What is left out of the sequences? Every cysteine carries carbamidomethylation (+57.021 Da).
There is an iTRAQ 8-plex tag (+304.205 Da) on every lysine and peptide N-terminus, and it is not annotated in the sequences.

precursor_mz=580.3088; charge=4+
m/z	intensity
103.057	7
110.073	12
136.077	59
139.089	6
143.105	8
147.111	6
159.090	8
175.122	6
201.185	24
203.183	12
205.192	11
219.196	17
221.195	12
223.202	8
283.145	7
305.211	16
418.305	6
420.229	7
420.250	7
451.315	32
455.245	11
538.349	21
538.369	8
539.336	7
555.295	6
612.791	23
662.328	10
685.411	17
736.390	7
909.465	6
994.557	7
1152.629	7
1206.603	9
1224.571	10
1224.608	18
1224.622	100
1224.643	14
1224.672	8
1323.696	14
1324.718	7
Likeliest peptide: GRDFELSDVFYFSK
Estimated confidence: very strong, 99%
Mods: only the fixed ones | Calculated mass: 2317.2204 Da | Precursor mass error: -6.2 ppm | Explained intensity: 50% | Cleavages seen: 7 of 13 | From protein: Phospholipid/glycerol acyltransferase domain-containing protein (GPAT3, A0ABI7ZYG9) | Protein positions: 88-101 | Species: Felis catus | Observed mass: 2317.206 Da | Stretches of unproven order: G1-E5, L6-S7, F10-Y11
Explained peaks:
451.315: y1
538.349: y2
685.411: y3
909.465: b5
455.245: b5++
555.295: b7++
1224.622: b8
1323.696: b9
1206.603: b8-H2O
136.077: immonium Y
305.211: intact tag

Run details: Species: Felis catus. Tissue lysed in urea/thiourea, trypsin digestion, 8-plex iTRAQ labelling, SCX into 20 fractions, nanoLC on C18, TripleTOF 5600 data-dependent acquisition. Sample details: time: 7 days post-infection. Proteins were subjected to digestion with trypsin. Instrument for these spectra: TripleTOF 5600.